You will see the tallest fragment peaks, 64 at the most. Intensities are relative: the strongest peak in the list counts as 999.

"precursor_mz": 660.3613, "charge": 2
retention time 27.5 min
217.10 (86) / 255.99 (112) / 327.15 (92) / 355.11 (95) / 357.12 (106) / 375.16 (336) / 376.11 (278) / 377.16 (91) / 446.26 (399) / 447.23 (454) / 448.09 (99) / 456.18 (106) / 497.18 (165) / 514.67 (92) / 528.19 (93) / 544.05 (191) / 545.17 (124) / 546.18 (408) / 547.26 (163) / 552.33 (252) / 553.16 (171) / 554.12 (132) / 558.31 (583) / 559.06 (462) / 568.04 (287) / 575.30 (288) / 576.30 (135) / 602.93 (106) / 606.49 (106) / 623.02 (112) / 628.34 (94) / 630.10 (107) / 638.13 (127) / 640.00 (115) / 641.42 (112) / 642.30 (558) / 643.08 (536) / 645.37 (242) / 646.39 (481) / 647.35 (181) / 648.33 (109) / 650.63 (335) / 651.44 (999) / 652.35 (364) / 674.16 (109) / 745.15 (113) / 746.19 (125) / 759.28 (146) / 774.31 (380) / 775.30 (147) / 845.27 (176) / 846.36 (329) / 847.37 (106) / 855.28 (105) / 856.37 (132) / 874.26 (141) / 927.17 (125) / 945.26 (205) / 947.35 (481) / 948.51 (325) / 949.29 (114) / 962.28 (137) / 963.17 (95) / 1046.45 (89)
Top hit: VSSVTSNVVAGTAK
How sure: 99%
Modified residues: none
Formula: C55H98N16O21
Monoisotopic mass: 1318.7092 Da
Bonds covered: 7 of 13
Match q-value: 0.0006
Residues the ladder does not order: V1-S3, A10-K14
Assignments: 447.23 (y5); 546.18 (y6); 645.37 (y7); 759.28 (y8); 846.36 (y9); 947.35 (y10); 1046.45 (y11); 774.31 (b8); 528.19 (y6-H2O); 255.99 (b3-H2O); 355.11 (b4-H2O); 456.18 (b5-H2O); 855.28 (b9-H2O); 856.37 (b9-NH3); 651.44 (precursor-H2O^2); 448.09 (y5 M+1); 547.26 (y6 M+1); 775.30 (b8 M+1); 847.37 (y9 M+1); 948.51 (y10 M+1)

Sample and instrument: The sample was digested using trypsin. Fragmentation method: CID. Fragment m/z values are accurate only to about 0.5.